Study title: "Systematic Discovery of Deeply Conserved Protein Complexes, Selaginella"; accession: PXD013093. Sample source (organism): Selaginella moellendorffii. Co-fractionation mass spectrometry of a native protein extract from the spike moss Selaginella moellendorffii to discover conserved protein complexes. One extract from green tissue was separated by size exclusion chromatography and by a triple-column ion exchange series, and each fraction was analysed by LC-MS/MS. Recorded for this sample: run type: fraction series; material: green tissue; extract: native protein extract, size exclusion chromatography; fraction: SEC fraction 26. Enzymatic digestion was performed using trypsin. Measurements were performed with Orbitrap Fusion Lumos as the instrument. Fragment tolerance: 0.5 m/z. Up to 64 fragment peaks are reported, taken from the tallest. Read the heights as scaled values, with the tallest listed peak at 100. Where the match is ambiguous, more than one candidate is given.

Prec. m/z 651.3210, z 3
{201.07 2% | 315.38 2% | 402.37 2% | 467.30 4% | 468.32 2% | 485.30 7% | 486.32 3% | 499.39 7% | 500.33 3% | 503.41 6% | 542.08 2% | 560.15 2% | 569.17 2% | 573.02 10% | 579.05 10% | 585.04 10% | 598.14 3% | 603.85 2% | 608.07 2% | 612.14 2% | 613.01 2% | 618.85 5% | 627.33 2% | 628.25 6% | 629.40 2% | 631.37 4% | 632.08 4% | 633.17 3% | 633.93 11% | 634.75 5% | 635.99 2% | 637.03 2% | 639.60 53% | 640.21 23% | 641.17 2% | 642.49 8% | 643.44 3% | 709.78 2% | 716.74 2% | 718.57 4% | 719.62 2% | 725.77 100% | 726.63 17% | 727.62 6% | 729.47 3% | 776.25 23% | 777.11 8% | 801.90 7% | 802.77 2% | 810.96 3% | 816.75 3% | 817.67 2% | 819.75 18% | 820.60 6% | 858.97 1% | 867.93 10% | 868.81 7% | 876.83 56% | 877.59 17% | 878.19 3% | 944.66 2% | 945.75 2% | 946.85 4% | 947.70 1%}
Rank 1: AENSTPVTHAQSTEPVQR
ID confidence: 99%
Mods: none | Formula: C80H130N26O31 | Error: +0.8 ppm | Bonds covered: 5 of 17 | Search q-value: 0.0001
Annotated peaks: 499.39 [y4]; 729.47 [y6]; 725.77 [y13(2+)]; 819.75 [y15(2+)]; 876.83 [y16(2+)]; 585.04 [y16(3+)]; 503.41 [b5]; 485.30 [b5-H2O]; 579.05 [y16-H2O(3+) or y16-NH3(3+)]; 776.25 [y14(2+) or b15(2+)]; 500.33 [y4+i]